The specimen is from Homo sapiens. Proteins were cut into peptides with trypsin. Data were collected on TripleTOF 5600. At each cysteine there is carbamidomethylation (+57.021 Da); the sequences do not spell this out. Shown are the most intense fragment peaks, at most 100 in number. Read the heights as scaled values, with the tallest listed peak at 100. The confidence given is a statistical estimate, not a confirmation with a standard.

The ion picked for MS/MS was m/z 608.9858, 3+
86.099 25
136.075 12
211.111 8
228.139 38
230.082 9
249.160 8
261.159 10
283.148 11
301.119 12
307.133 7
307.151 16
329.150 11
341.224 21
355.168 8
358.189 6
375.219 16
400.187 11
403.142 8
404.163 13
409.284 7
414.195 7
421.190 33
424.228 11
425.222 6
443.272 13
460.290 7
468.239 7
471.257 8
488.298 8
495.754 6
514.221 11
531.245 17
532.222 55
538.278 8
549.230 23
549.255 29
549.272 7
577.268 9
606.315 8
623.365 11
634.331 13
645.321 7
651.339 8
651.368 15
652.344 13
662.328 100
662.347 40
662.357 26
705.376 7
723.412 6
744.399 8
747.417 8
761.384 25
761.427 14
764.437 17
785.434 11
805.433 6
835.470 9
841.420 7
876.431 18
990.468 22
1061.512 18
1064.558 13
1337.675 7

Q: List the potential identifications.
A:
- LNLFYLANDVIQNCK: 0.99

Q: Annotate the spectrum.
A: 86.10: imm. L/I, 136.08: imm. Y, 211.11: b2-NH3, 228.14: b2, 261.16: int(LF), 307.15: y2, 329.15: int(NDV), 341.22: b3, 400.19: int(ANDV), 403.14: int(QNC), 404.16: y3-NH3, 421.19: y3, 424.23: int(LFY), 471.26: b4-NH3, 488.30: b4, 531.25: y9²⁺, 532.22: y4-NH3, 549.26: y4, 634.33: b5-NH3, 651.34: b5, 662.33: y5, 747.42: b6-NH3, 761.38: y6, 764.44: b6, 835.47: b7, 876.43: y7, 990.47: y8, 1061.51: y9, 1064.56: b9, 1337.68: y11